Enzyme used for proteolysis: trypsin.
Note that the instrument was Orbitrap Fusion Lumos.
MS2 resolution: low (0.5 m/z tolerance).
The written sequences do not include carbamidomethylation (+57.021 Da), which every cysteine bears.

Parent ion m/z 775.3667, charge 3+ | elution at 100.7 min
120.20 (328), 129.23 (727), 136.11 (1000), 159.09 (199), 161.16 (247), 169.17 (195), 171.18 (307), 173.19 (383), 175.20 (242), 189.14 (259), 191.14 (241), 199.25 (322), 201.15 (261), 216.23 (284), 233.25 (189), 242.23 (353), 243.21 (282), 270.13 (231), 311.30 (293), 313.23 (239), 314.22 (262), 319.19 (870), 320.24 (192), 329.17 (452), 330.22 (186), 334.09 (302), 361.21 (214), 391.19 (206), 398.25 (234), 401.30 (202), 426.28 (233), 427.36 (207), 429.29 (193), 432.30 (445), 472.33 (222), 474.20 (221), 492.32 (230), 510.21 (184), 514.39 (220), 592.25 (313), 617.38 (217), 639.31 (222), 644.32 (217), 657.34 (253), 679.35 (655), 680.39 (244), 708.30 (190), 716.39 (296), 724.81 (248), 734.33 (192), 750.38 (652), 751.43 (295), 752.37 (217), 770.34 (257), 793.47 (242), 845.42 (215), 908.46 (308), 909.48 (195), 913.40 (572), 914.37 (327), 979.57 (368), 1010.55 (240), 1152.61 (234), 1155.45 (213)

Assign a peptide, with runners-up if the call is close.
1) TSYSAFLSQLANQYASCLKGD, probability 99%

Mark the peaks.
[(120.20, "immonium F"), (136.11, "immonium Y"), (161.16, "a2+"), (189.14, "b2+"), (191.14, "y2+"), (319.19, "y3+"), (432.30, "y4+"), (492.32, "b5-H2O+"), (510.21, "b5+"), (592.25, "y5+"), (639.31, "b6-H2O+"), (657.34, "b6+"), (679.35, "y6+"), (680.39, "y6+ isotope"), (734.33, "y13++"), (750.38, "y7+"), (751.43, "y7+ isotope"), (770.34, "b7+"), (913.40, "y8+"), (914.37, "y8+ isotope"), (1152.61, "b11-NH3+"), (1155.45, "y10+")]

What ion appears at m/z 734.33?
Ion: y13++. m/z: 734.33. Corresponds to the last 13 residues (QLANQYASCLKGD), charge 2+.

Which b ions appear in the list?
b2, b5, b6 and b7.

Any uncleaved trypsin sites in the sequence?
1 found, after K19.